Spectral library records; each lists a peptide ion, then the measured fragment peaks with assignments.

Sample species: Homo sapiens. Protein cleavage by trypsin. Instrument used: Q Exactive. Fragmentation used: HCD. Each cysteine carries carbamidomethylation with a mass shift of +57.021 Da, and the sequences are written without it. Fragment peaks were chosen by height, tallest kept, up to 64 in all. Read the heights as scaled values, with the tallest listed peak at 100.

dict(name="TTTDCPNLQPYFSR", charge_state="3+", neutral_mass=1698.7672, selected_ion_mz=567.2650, data=[(669.336, 100, "y5"), (136.076, 22, "immonium Y"), (212.103, 16, "PN internal"), (175.119, 13, "y1"), (159.092, 12), (130.087, 12), (572.283, 11, "y4"), (409.221, 11, "y3"), (203.103, 10, "b2"), (531.254, 10), (175.107, 10, "a2"), (130.066, 10), (261.124, 8, "PY internal"), (335.173, 8, "y5^2+"), (797.395, 8, "y6"), (506.236, 8), (325.187, 8, "PNL internal"), (233.129, 8, "PY-28 internal"), (780.370, 7, "y6-17"), (129.103, 7), (280.166, 7), (579.209, 7, "b5"), (324.146, 7), (790.300, 7, "b7"), (133.043, 6, "immonium C(cam)"), (343.172, 6), (436.212, 6), (185.092, 6, "b2-18"), (717.371, 6), (652.311, 6, "y5-17"), (543.187, 6), (554.306, 6), (377.113, 5, "TDC internal"), (157.097, 5), (718.306, 5), (373.145, 5), (561.197, 5, "b5-18"), (167.082, 5), (420.179, 5), (213.087, 4), (296.151, 4), (262.151, 4, "y2"), (242.150, 4, "LQ internal"), (392.194, 4, "y3-17"), (701.291, 4), (754.282, 3), (419.176, 3, "b4"), (478.240, 3), (910.478, 3, "y7"), (372.132, 3, "CPN internal"), (651.327, 3, "y5-18"), (133.061, 3), (270.124, 3), (245.125, 3, "y2-17"), (286.140, 3, "b3-18"), (1121.574, 3, "y9"), (390.198, 3, "y6-18^2+"), (417.245, 3), (159.077, 3), (539.237, 3), (132.081, 3), (903.407, 3), (158.092, 3, "y1-17"), (453.246, 3, "PNLQ internal")])
Match confidence: firm